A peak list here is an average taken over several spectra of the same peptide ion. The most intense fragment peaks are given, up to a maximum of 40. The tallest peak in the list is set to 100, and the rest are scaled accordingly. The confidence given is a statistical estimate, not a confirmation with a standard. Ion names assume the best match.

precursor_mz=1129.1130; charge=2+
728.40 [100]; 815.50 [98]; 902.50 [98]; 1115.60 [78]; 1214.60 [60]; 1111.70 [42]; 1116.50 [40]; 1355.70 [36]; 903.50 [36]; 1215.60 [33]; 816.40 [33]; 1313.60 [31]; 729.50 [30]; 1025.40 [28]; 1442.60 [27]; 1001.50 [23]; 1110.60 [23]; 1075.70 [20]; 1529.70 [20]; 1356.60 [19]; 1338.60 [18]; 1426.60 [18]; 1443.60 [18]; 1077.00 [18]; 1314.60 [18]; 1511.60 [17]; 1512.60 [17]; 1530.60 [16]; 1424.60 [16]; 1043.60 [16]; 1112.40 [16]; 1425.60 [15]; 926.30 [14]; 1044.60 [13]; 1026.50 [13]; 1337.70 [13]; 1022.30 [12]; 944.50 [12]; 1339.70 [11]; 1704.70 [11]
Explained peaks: y7+ (728.40), y8+ +S (815.50), y9+ +S (902.50), y10+ +V (1001.50), y11+ +N (1115.60), y12+ +V (1214.60), y13+ +V (1313.60), y14+ +L (1426.60), y16+ +DY (1704.70), y20++ (1022.30), b9+ (944.50), b10+ +V (1043.60), b13+ +VNV (1355.70), b14+ +S (1442.60), b15+ +S (1529.70), b9-H2O+ (926.30), b10-H2O+ (1025.40), b13-H2O+ (1337.70), b13-NH3+ (1338.60), b14-H2O+ (1424.60), y7+ 13C (729.50), y8+ 13C (816.40), y9+ 13C (903.50), b10-H2O+ 13C (1026.50), b10+ 13C (1044.60), y11+ 13C (1116.50), y12+ 13C (1215.60), y13+ 13C (1314.60), b13-NH3+ 13C (1339.70), b13+ 13C (1356.60), b14-H2O+ 13C (1425.60), b14+ 13C (1443.60), b15+ 13C (1530.60)
Possible sequences:
  TLGPLADYLVVNVSSPNTAGLR (highly likely)
Mods: none; Monoisotopic mass: 2256.2114 Da; Bond coverage: 10 of 21; Source protein: Dihydroorotate dehydrogenase (quinone), mitochondrial (Dhodh, Q63707); Location: 200-221

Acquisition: This one is from Rattus norvegicus. Peptide fragmentation: CID. Low-resolution MS/MS; allow 0.5 m/z on fragment masses.